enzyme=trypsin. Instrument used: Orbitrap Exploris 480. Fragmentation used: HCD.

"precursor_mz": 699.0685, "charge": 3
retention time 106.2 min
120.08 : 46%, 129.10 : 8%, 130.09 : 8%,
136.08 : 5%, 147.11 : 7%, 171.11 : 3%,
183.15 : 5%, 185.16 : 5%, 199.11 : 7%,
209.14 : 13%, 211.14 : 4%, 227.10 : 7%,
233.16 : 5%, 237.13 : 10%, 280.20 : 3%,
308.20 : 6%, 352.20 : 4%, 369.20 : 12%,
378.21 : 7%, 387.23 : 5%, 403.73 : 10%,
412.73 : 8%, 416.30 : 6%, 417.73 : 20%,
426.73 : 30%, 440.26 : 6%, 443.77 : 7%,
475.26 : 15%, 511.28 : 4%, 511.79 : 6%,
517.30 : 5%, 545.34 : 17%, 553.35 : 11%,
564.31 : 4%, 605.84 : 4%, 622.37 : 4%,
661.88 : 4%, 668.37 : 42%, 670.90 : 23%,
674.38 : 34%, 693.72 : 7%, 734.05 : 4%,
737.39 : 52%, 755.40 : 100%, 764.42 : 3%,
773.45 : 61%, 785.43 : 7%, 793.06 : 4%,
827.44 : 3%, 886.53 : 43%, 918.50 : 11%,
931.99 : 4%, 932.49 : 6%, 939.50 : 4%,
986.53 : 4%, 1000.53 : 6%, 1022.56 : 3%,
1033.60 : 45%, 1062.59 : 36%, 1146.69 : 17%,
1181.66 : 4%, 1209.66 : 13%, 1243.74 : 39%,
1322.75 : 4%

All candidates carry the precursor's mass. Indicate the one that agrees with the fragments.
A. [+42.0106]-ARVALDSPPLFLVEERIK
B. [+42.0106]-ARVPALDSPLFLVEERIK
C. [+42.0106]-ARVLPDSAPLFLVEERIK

Answer: A

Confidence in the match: very strong
Peak labels:
b(7): 755.40
y(6): 773.45
b(7)-H2O: 737.39
immonium F: 120.08
y(8): 1033.60
y(7): 886.53
b(6): 668.37
y(10): 1243.74
b(10): 1062.59
y(5): 674.38
b(8)++: 426.73
y(11)++: 670.90
b(8)-H2O++: 417.73
y(4): 545.34
y(9): 1146.69
b(9)++: 475.26
b(11): 1209.66
b(7)-H2O++: 369.20
b(16)++: 918.50
b(5): 553.35
y(1)-H2O: 129.10
y(1)-NH3: 130.09
y(1): 147.11
y(7)++: 443.77
b(7)++: 378.21
b(4): 440.26
y(3): 416.30
b(9)-NH3: 932.49
internal PPL: 308.20
y(6)++: 387.23
y(8)++: 517.30
internal PL-CO: 183.15
b(12): 1322.75
a(11): 1181.66
internal PL: 211.14
y(10)++: 622.37
b(3)-NH3: 352.20
b(12)++: 661.88
internal VA: 171.11